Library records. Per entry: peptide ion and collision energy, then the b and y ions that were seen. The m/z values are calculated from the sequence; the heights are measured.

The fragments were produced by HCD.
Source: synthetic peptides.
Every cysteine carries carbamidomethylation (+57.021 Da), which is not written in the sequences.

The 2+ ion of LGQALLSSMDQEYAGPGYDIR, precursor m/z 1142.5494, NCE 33
1) [171.113,5] b2
2) [175.119,23] y1
3) [288.203,100] y2
4) [299.171,47] b3
5) [370.208,43] b4
6) [403.230,11] y3
7) [483.293,27] b5
8) [596.377,11] b6
9) [720.367,27] y6
10) [777.389,51] y7
11) [848.426,22] y8
12) [1011.489,29] y9
13) [1140.532,10] y10
14) [1268.591,30] y11
15) [1383.618,26] y12
16) [1514.658,10] y13
17) [1601.690,23] y14
18) [1688.722,36] y15
19) [1801.806,21] y16

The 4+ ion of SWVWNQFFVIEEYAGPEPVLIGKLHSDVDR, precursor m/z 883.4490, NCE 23
1) [175.119,13] y1
2) [274.119,33] b2
3) [373.187,12] b3
4) [558.977,7] y15³⁺
5) [559.266,6] b4
6) [577.984,5] y16³⁺
7) [656.018,6] y18³⁺
8) [724.915,15] y13²⁺
9) [801.368,5] b6
10) [812.764,5] y22³⁺
11) [837.962,45] y15²⁺
12) [861.787,6] y23³⁺
13) [866.473,100] y16²⁺
14) [901.992,47] y17²⁺
15) [983.523,33] y18²⁺
16) [991.510,4] y26³⁺
17) [1026.533,7] y9
18) [1048.045,19] y19²⁺
19) [1053.536,12] y27³⁺
20) [1086.559,4] y28³⁺
21) [1112.566,20] y20²⁺
22) [1119.559,5] b29³⁺
23) [1139.617,4] y10
24) [1169.108,9] y21²⁺
25) [1194.573,9] b9
26) [1218.642,9] y22²⁺
27) [1307.657,7] b10

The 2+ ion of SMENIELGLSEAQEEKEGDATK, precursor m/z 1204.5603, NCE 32
1) [147.113,6] y1
2) [219.080,24] b2
3) [248.160,10] y2
4) [319.198,22] y3
5) [348.122,18] b3
6) [434.225,3] y4
7) [462.165,48] b4
8) [491.246,21] y5
9) [575.249,35] b5
10) [603.286,1] y11²⁺
11) [620.289,20] y6
12) [704.292,24] b6
13) [711.323,2] y13²⁺
14) [748.384,25] y7
15) [767.865,1] y14²⁺
16) [796.376,6] y15²⁺
17) [817.376,9] b7
18) [852.918,9] y16²⁺
19) [874.398,13] b8
20) [877.426,18] y8
21) [917.439,9] y17²⁺
22) [973.981,6] y18²⁺
23) [987.482,8] b9
24) [1006.469,15] y9
25) [1031.003,6] y19²⁺
26) [1074.514,2] b10
27) [1095.524,7] y20²⁺
28) [1134.527,11] y10
29) [1203.556,2] b11
30) [1205.564,100] y11
31) [1274.593,4] b12
32) [1334.607,14] y12
33) [1421.639,46] y13
34) [1534.723,15] y14
35) [1591.745,58] y15
36) [1704.829,26] y16
37) [1833.871,18] y17
38) [1917.875,1] b17
39) [1946.955,1] y18

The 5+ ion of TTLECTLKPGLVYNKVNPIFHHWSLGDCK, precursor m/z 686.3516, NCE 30
1) [147.113,35] y1
2) [203.103,72] b2
3) [307.143,100] y2
4) [445.229,55] b4
5) [479.192,12] y4
6) [501.727,27] y8²⁺
7) [592.276,11] y5
8) [651.325,18] y16³⁺
9) [679.308,34] y6
10) [748.859,38] y12²⁺
11) [805.880,21] y13²⁺
12) [827.755,35] y21³⁺
13) [855.414,48] y14²⁺
14) [865.387,22] y7
15) [870.453,14] y22³⁺
16) [976.483,17] y16²⁺

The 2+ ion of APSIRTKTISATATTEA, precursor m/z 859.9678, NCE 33
1) [169.097,45] b2
2) [256.129,61] b3
3) [320.145,48] y3
4) [421.193,32] y4
5) [484.798,45] b9²⁺
6) [525.314,39] b5
7) [563.833,42] b11²⁺
8) [614.356,62] b12²⁺
9) [649.875,58] b13²⁺
10) [700.399,39] b14²⁺
11) [754.457,44] b7
12) [815.444,49] b16²⁺
13) [855.505,43] b8
14) [968.589,100] b9
15) [1055.621,32] b10
16) [1126.658,60] b11
17) [1227.706,49] b12
18) [1298.743,38] b13

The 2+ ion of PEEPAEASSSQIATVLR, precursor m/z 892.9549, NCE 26
1) [175.119,7] y1
2) [227.103,32] b2
3) [288.203,9] y2
4) [356.145,83] b3
5) [387.271,7] y3
6) [453.198,4] b4
7) [488.319,9] y4
8) [524.235,10] b5
9) [559.356,17] y5
10) [653.278,24] b6
11) [672.440,9] y6
12) [715.386,75] y14²⁺
13) [724.315,19] b7
14) [779.907,22] y15²⁺
15) [800.499,7] y7
16) [811.347,9] b8
17) [844.429,1] y16²⁺
18) [887.531,13] y8
19) [898.379,3] b9
20) [974.563,24] y9
21) [985.411,1] b10
22) [1061.595,50] y10
23) [1113.469,2] b11
24) [1132.632,51] y11
25) [1226.554,5] b12
26) [1261.675,21] y12
27) [1297.591,2] b13
28) [1332.712,10] y13
29) [1398.638,1] b14
30) [1429.765,100] y14
31) [1497.707,1] b15
32) [1558.807,12] y15
33) [1610.791,1] b16
34) [1687.850,2] y16

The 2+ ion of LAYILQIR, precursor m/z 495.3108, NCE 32
1) [175.119,25] y1
2) [185.128,31] b2
3) [288.203,10] y2
4) [348.192,21] b3
5) [403.250,5] y6²⁺
6) [416.262,23] y3
7) [461.276,5] b4
8) [529.346,100] y4
9) [642.430,60] y5
10) [805.493,92] y6
11) [876.530,43] y7

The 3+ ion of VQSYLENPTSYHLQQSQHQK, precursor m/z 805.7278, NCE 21
1) [228.134,37] b2
2) [275.171,1] y2
3) [315.166,7] b3
4) [478.230,3] b4
5) [567.294,2] y9²⁺
6) [591.314,3] b5
7) [692.342,1] y11²⁺
8) [720.356,4] b6
9) [766.873,1] b13²⁺
10) [791.392,18] y13²⁺
11) [834.399,2] b7
12) [848.414,16] y14²⁺
13) [912.935,24] y15²⁺
14) [969.477,18] y16²⁺
15) [1051.009,12] y17²⁺
16) [1071.006,1] b18²⁺
17) [1094.525,100] y18²⁺
18) [1158.554,2] y19²⁺

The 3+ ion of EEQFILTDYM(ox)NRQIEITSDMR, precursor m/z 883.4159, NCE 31
1) [175.119,36] y1
2) [259.092,13] b2
3) [387.151,50] b3
4) [534.219,33] b4
5) [609.266,15] y5
6) [755.361,5] y12²⁺
7) [760.388,6] b6
8) [836.893,38] y13²⁺
9) [861.435,28] b7
10) [894.406,31] y14²⁺
11) [944.930,55] y15²⁺
12) [1001.472,100] y16²⁺
13) [1058.014,38] y17²⁺
14) [1092.535,8] y9
15) [1131.548,21] y18²⁺
16) [1195.578,8] y19²⁺

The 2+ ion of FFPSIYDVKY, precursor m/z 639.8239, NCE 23
1) [182.081,2] y1
2) [295.144,22] b2
3) [310.176,2] y2
4) [392.197,1] b3
5) [409.245,4] y3
6) [479.229,1] b4
7) [492.755,100] y8²⁺
8) [524.271,1] y4
9) [549.287,1] b9²⁺
10) [566.290,4] y9²⁺
11) [592.313,1] b5
12) [687.335,3] y5
13) [755.376,1] b6
14) [800.419,2] y6
15) [870.403,1] b7
16) [887.451,3] y7
17) [969.472,2] b8
18) [984.504,55] y8
19) [1097.567,1] b9
20) [1131.572,1] y9

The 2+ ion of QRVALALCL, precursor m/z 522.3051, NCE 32
1) [132.102,31] y1
2) [284.682,1] b5²⁺
3) [285.167,3] b2
4) [292.133,57] y2
5) [320.200,7] b6²⁺
6) [376.742,1] b7²⁺
7) [384.235,1] b3
8) [405.217,4] y3
9) [455.272,5] b4
10) [568.357,19] b5
11) [639.394,90] b6
12) [752.478,100] b7
13) [912.508,10] b8

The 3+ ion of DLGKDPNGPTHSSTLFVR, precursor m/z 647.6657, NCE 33
1) [175.119,27] y1
2) [229.118,20] b2
3) [274.187,3] y2
4) [286.140,4] b3
5) [414.235,9] b4
6) [421.256,7] y3
7) [473.759,17] y8²⁺
8) [524.283,3] y9²⁺
9) [529.262,21] b5
10) [534.340,3] y4
11) [566.773,2] b11²⁺
12) [572.809,9] y10²⁺
13) [601.320,23] y11²⁺
14) [610.289,2] b12²⁺
15) [626.314,5] b6
16) [635.388,7] y5
17) [658.341,16] y12²⁺
18) [706.868,100] y13²⁺
19) [722.420,22] y6
20) [764.381,29] y14²⁺
21) [797.379,4] b8
22) [809.452,48] y7
23) [828.429,7] y15²⁺
24) [856.939,32] y16²⁺
25) [946.510,13] y8
26) [995.479,3] b10
27) [1047.558,5] y9
28) [1144.611,6] y10
29) [1201.632,6] y11
30) [1315.675,2] y12

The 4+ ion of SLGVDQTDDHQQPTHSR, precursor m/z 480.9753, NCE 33
1) [175.119,14] y1
2) [201.123,53] b2
3) [258.145,17] b3
4) [262.151,9] y2
5) [299.159,7] y5²⁺
6) [363.188,3] y6²⁺
7) [399.210,11] y3
8) [483.887,6] y12³⁺
9) [495.747,21] y8²⁺
10) [500.258,8] y4
11) [522.229,17] y13³⁺
12) [553.260,18] y9²⁺
13) [597.310,61] y5
14) [610.774,24] y10²⁺
15) [661.298,71] y11²⁺
16) [662.792,10] b12²⁺
17) [782.840,100] y13²⁺
18) [853.427,11] y7